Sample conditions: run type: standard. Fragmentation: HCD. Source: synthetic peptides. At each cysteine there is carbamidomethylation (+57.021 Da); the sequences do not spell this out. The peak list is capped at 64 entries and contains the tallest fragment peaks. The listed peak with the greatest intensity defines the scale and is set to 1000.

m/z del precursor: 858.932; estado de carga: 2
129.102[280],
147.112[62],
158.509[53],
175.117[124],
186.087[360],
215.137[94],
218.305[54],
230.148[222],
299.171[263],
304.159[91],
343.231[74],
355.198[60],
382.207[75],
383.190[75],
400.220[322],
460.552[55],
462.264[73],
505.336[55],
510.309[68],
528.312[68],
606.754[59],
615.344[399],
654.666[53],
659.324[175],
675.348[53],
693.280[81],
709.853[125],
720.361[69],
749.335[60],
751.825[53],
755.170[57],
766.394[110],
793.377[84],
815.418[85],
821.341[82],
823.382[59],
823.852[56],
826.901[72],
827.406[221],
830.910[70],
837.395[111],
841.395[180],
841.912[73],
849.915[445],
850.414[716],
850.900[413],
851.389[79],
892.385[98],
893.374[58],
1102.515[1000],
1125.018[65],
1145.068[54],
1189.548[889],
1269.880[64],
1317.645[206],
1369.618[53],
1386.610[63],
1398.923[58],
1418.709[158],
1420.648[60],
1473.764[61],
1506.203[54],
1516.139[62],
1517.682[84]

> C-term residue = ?
R (arginine).

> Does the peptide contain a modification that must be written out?
No, none to report.

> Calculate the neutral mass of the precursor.
1715.849 Da, calculated as (m/z − 1.00728) × 2.

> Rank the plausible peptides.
{"GQLTKSPLAQMEEER": "99%"}

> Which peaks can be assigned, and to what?
175.117: y1+, 304.159: y2+, 693.280: y5+, 821.341: y6+, 892.385: y7+, 1102.515: y9+, 1189.548: y10+, 1317.645: y11+, 659.324: y11++, 1418.709: y12+, 709.853: y12++, 766.394: y13++, 186.087: b2+, 299.171: b3+, 400.220: b4+, 528.312: b5+, 615.344: b6+, 382.207: b4-H2O+, 383.190: b4-NH3+, 510.309: b5-H2O+, 849.915: precursor-H2O++, 850.414: precursor-NH3++, 215.137: int LT, 230.148: int TK, 343.231: int LTK

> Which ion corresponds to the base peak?
The peak at m/z 1102.515 is the ion y9+, which here means the last 9 residues (PLAQMEEER), charge 1+.

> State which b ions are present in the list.
b2, b3, b4, b5 and b6.